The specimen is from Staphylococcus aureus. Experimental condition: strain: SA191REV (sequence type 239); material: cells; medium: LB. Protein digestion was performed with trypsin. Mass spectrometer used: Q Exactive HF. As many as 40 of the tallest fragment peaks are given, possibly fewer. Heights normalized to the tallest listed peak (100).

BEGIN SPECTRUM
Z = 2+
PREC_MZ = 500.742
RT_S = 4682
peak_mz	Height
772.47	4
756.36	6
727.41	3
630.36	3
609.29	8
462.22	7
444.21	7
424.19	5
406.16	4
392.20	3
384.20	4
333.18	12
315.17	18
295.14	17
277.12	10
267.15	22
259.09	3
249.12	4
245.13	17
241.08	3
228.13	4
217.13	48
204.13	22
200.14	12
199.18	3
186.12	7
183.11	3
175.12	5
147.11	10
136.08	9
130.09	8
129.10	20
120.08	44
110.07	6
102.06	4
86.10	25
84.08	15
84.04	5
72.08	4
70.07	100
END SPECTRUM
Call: PFFFEEGK
How sure: 0.99
Other candidates: n/a
Molecular formula: C50H65N9O13 | Intensity explained: 84% | Bonds covered: 6 of 7 | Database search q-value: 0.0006 | Residues the ladder does not order: P1-F2
Peak identities:
70.07 immonium P
84.04 immonium E-H2O
84.08 immonium K-NH3
102.06 immonium E
120.08 immonium F
129.10 y1-H2O
130.09 y1-NH3
147.11 y1
186.12 y2-H2O
204.13 y2
217.13 a2
241.08 internal-EE-H2O
245.13 b2
249.12 internal-FE-CO
259.09 internal-EE
267.15 internal-FF-CO
277.12 internal-FE
295.14 internal-FF
315.17 y3-H2O
333.18 y3
392.20 b3
406.16 internal-FEE
424.19 internal-FFE
444.21 y4-H2O
462.22 y4
609.29 y5
756.36 y6